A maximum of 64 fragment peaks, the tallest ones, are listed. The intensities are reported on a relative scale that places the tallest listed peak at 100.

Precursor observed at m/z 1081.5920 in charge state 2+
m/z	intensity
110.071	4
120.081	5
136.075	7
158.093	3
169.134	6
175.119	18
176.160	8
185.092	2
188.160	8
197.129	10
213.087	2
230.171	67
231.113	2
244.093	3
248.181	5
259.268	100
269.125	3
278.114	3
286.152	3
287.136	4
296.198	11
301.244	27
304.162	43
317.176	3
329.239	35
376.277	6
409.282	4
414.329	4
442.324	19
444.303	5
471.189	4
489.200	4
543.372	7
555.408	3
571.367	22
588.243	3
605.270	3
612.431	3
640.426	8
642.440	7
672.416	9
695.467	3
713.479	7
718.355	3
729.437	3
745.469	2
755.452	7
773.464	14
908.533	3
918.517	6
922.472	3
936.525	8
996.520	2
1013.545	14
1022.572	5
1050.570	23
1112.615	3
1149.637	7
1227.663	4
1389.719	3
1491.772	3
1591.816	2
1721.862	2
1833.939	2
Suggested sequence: [+229.1629]-VLETTYNVPVVLWDER
Chance of being right: 99%
Chemical formula: C97[13C]4H157N22[15N]O29
Precursor error: +3.3 ppm
Matched intensity: 67%
Bond coverage: 12 of 15
Protein match: Putative pre-16S rRNA nuclease (yrrK, O34634)
Location: 82-97
Organism: Bacillus subtilis
Observed mass: 2161.169 Da
Peak annotations: 230.17 is cleaved tag, 304.16 is y2+, 329.24 is b1+, 301.24 is a1+, 1050.57 is b7+, 571.37 is b3+, 442.32 is b2+, 175.12 is y1+, 773.46 is b5+, 1013.55 is y8+, 296.20 is internal VPV, 197.13 is internal VP, 672.42 is b4+, 936.53 is b6+, 755.45 is b5-H2O+, 1149.64 is b8+, 136.08 is imm. Y, 543.37 is a3+, 169.13 is internal VP-CO, 918.52 is b6-H2O+, 1022.57 is a7+, 409.28 is internal PVVL, 287.14 is y2-NH3+, 414.33 is a2+, 1389.72 is y11+, 1112.62 is y9+, 908.53 is a6+, 718.36 is y5+, 605.27 is y4+, 158.09 is y1-NH3+, 278.11 is internal YN, 588.24 is y4-NH3+, 286.15 is y2-H2O+, 1833.94 is y15+, 1591.82 is y13+, 745.47 is a5+, 996.52 is y8-NH3+

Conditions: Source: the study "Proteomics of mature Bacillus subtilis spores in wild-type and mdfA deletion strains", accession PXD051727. organism=Bacillus subtilis PY79. Recorded for this sample: strain: PY79; material: mature spores; extract: high pH reversed-phase peptide fraction; fraction: 4. For digestion, trypsin was used. The experiment used Orbitrap Fusion as its mass spectrometer.